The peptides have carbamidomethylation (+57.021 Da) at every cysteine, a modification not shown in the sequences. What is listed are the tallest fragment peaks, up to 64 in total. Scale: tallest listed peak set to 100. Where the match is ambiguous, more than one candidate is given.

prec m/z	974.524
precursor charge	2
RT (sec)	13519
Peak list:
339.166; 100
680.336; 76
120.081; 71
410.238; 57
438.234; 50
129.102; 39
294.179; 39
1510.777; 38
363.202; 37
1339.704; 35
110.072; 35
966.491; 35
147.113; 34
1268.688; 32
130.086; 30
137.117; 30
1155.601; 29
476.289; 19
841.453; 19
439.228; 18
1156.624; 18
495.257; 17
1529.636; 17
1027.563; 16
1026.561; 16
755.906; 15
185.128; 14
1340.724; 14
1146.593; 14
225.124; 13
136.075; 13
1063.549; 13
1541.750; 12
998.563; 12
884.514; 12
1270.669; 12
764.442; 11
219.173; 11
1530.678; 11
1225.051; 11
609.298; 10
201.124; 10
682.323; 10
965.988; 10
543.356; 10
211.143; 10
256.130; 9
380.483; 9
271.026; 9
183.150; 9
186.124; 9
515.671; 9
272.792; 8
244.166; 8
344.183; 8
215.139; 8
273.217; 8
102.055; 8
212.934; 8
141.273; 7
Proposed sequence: (pyro)-QINVGNALEYVSRNIFK
Estimated probability: 0.99
Modifications: cyclisation to pyroglutamate on the N-terminus
Molecular formula: C88H138N24O26
Monoisotopic mass: 1947.0214 Da
Backbone bonds with an ion: 12 of 16
Source protein: Collagen alpha-3(VI) chain (COL6A3, P12111)
Residues: 1309-1325
Organism: Homo sapiens
Measured neutral mass: 1947.033 Da
Identified fragments: y1 (147.113), y2 (294.179), y6 (764.442), y8 (1026.561), y9 (1155.601), y10 (1268.688), y13 (1510.777), y13^2 (755.906), b2 (225.124), b3 (339.166), b4 (438.234), b5 (495.257), b6 (609.298), b7 (680.336), b14 (1541.750), y1-18 (129.102), y1-17 (130.086), a4 (410.238), prec-17^2 (965.988), int. AL (185.128), imm E (102.055), imm F (120.081), imm Y (136.075), y8 iso1 (1027.563)

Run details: Source organism: Homo sapiens. Experimental condition: material: formalin-fixed paraffin-embedded tumor tissue; clinical group: diffuse large B-cell lymphoma; mixed: patient tumor and super-SILAC cell line standard; extract: tryptic peptides, strong anion exchange fractionation. The digestion used trypsin. Fragmentation | HCD.